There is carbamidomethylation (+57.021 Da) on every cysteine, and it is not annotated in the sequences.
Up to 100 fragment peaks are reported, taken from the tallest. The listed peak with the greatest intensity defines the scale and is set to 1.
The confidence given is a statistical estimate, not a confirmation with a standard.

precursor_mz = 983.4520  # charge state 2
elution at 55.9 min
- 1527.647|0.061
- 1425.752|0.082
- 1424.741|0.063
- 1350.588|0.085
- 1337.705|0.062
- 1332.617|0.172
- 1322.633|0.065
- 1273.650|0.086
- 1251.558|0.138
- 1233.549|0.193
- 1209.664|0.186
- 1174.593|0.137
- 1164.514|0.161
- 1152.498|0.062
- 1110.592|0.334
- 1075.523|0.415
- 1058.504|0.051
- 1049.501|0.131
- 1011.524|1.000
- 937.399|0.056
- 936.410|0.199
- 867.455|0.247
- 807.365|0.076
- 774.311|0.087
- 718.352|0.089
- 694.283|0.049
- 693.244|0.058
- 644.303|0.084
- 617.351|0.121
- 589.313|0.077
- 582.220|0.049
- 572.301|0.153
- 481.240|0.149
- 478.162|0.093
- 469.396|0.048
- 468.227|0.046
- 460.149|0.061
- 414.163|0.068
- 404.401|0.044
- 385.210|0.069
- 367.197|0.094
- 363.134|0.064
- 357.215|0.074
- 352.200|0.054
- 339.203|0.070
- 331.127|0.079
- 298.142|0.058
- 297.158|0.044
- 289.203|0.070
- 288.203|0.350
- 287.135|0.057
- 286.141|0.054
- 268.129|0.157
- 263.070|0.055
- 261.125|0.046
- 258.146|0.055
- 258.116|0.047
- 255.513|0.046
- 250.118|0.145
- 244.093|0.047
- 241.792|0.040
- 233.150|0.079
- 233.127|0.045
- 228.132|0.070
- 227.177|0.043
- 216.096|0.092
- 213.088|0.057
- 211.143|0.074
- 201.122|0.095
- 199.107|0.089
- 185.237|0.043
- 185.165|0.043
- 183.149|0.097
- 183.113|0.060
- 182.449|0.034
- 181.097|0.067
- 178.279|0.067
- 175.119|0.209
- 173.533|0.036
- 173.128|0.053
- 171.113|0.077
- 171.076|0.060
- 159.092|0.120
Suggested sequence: SGADM[Oxidation]SQVVPM[Oxidation]LEWDLR (90%)
Matched intensity: 42%
Bonds covered: 10 of 16
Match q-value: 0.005
Order taken from the database: S1-A3, S6-Q7, P10-L12, W14-D15
Identified fragments: y8-CH4SO at 1011.52 | y8 at 1075.52 | y2 at 288.20 | y9-CH4SO at 1110.59 | y1 at 175.12 | y10-CH4SO at 1209.66 | y9 at 1174.59 | immonium W at 159.09 | b5 at 478.16 | b3 at 216.10 | y5 at 718.35 | b8-H2O at 774.31 | y10 at 1273.65 | b4 at 331.13 | y4 at 589.31 | b5-CH4SO at 414.16 | internal M[Oxidation]SQ at 363.13 | b5-H2O at 460.15 | b7 at 693.24 | y8-NH3 at 1058.50 | internal GAD at 244.09

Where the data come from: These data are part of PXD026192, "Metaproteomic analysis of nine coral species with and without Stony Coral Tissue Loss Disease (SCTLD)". Metaproteomic survey of the coral holobiont in nine reef-building coral species sampled as apparently healthy colonies or colonies with Stony Coral Tissue Loss Disease (SCTLD), to find molecular traits of disease progression shared across species. The runs here cover six species. Sample conditions: organism: Meandrina meandrites; material: coral nubbin (tissue with skeleton). Enzymatic digestion was performed using trypsin. These spectra were measured on Orbitrap Fusion Lumos.